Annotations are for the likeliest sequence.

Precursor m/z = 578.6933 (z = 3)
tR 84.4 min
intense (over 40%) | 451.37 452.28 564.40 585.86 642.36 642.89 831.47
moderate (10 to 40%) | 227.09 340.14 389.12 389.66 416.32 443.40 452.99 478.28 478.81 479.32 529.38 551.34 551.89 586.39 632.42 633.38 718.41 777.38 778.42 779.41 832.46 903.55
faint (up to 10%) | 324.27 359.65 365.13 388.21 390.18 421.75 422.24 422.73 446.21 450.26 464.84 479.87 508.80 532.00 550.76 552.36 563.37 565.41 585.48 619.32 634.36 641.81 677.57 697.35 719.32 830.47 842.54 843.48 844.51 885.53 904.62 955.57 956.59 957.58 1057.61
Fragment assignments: 451.37 [y1]; 564.40 [y2]; 677.57 [y3]; 903.55 [y5]; 508.80 [y6^2+]; 619.32 [b3]; 718.41 [b4]; 359.65 [b4^2+]; 831.47 [b5]; 416.32 [b5^2+]; 464.84 [b6^2+]; 1057.61 [b7]; 529.38 [b7^2+]; 585.86 [b8^2+]; 642.36 [b9^2+]; 885.53 [y5-H2O]; 443.40 [y5-H2O^2+]; 565.41 [y2 isotope]; 719.32 [b4 isotope]; 832.46 [b5 isotope]; 904.62 [y5 isotope]
ID: (tmtpro)-GEQVLPELLK(tmtpro)
Reliability: secure, 99%
Modified residues: a TMTpro tag on the N-terminus and a TMTpro tag on K10 | Formula: C67[13C]14H138N14[15N]4O22 | Calculated mass: 1733.0584 Da | Precursor mass error: -0.2 ppm | Intensity explained: 52% | Bonds covered: 7 of 9 | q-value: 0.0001 | From protein: Putative penicillin acylase (KY5_1558c, A0A291Q500) | Location: 734-743 | Taxon: Streptomyces formicae | Measured neutral mass: 1733.058 Da

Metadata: This sample is of Streptomyces formicae origin. Sample conditions: material: whole-cell biomass; medium: SFM agar; time: 5 days growth. The digest was prepared with trypsin. Instrument = Orbitrap Eclipse; fragmentation = CID. Fragments were measured at unit resolution, so match them within 0.5 m/z.